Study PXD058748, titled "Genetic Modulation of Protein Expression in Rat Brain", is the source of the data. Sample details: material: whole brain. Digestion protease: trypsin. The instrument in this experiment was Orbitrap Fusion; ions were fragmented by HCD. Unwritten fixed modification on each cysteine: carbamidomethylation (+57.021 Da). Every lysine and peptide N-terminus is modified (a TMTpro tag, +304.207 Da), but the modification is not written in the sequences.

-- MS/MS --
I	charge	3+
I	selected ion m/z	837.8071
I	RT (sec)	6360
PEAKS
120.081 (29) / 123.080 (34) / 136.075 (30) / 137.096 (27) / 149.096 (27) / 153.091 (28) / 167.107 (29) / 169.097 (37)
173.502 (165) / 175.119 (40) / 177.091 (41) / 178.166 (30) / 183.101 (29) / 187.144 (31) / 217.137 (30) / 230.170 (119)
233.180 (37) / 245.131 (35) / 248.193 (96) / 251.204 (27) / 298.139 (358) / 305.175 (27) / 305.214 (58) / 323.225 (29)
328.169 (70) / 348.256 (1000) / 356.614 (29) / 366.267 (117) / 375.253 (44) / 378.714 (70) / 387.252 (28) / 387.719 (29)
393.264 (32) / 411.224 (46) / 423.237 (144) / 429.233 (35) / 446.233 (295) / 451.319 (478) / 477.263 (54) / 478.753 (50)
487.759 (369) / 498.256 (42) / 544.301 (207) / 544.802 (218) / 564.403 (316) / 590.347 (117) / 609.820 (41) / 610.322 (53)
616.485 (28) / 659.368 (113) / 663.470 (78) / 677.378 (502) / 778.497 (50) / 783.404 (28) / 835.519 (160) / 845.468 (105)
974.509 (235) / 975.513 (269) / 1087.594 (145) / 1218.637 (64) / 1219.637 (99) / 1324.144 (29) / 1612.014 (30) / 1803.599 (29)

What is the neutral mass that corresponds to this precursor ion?
Subtract 1.00728 from the m/z and multiply the result by 3: 2510.399 Da.

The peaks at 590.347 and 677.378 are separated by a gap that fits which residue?
gap=87.031; residue=serine (S); residue mass=87.032

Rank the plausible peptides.
* GDLSPAELMMLTIGDVIK, 0.99

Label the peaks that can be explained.
451.319 y1 | 564.403 y2 | 663.470 y3 | 778.497 y4 | 835.519 y5 | 477.263 b2 | 590.347 b3 | 677.378 b4 | 845.468 b6 | 974.509 b7 | 1087.594 b8 | 1218.637 b9 | 659.368 b4-H2O | 298.139 int(PAE) | 411.224 int(PAEL) | 305.214 intact tag | 975.513 b7 isotope

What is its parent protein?
Elongator complex protein 3 (Elp3, D4ACM1), residues 7 to 24 (other genes whose proteins hold it: 1).

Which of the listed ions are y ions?
y1, y2, y3, y4 and y5.